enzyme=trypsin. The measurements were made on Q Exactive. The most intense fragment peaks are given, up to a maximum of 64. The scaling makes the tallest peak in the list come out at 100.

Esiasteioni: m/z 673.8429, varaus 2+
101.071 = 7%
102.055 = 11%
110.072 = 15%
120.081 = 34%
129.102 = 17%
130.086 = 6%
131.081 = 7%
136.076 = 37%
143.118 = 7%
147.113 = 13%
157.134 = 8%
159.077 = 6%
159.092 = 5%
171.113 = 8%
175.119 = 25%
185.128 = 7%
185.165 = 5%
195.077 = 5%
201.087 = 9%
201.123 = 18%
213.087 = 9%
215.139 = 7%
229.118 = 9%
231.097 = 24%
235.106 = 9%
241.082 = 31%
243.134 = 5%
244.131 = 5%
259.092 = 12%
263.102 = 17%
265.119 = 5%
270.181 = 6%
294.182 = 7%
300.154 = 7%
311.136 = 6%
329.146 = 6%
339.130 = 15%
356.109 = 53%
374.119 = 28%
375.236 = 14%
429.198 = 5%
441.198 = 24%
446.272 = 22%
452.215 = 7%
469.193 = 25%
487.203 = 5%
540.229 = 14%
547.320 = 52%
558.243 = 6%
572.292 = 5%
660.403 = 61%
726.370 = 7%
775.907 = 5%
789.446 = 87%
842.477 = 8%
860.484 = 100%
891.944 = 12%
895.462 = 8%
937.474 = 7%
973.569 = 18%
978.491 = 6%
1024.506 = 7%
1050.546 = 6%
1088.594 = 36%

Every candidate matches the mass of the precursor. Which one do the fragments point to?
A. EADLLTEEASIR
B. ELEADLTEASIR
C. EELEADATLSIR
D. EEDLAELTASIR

D, EEDLAELTASIR.

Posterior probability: 99%
Ions assigned:
* 102.055 = a1
* 131.081 = int(AS-CO)
* 157.134 = int(LA-CO)
* 159.077 = int(AS)
* 175.119 = y1
* 185.128 = int(LA)
* 201.087 = int(AE)
* 201.123 = int(SI)
* 215.139 = int(LT)
* 229.118 = int(DL)
* 231.097 = a2
* 241.082 = b2-H2O
* 243.134 = int(EL)
* 259.092 = b2
* 300.154 = int(DLA)
* 356.109 = b3-H2O
* 374.119 = b3
* 375.236 = y3
* 429.198 = int(EDLA)
* 446.272 = y4
* 469.193 = b4-H2O
* 487.203 = b4
* 540.229 = b5-H2O
* 547.320 = y5
* 558.243 = b5
* 660.403 = y6
* 789.446 = y7
* 842.477 = y8-H2O
* 860.484 = y8
* 973.569 = y9
* 1088.594 = y10